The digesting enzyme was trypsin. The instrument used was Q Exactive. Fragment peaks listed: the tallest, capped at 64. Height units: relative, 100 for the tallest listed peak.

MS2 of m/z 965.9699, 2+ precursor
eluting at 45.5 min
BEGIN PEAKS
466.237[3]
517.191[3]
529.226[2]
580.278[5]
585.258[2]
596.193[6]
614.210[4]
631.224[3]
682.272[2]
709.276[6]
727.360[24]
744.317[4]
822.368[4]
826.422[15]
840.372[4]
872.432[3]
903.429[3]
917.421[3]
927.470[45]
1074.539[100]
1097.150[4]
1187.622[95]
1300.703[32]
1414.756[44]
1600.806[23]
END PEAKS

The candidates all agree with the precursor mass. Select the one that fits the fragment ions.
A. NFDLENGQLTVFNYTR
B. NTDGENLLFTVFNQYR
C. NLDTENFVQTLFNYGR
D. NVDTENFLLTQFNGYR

(B)

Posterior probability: 99%
Peaks accounted for:
- y3, 466.237
- y4, 580.278
- y5, 727.360
- y6, 826.422
- y7, 927.470
- y8, 1074.539
- y9, 1187.622
- y10, 1300.703
- y11, 1414.756
- y13, 1600.806
- b5, 517.191
- b6, 631.224
- b7, 744.317
- b6-17, 614.210
- b8-17, 840.372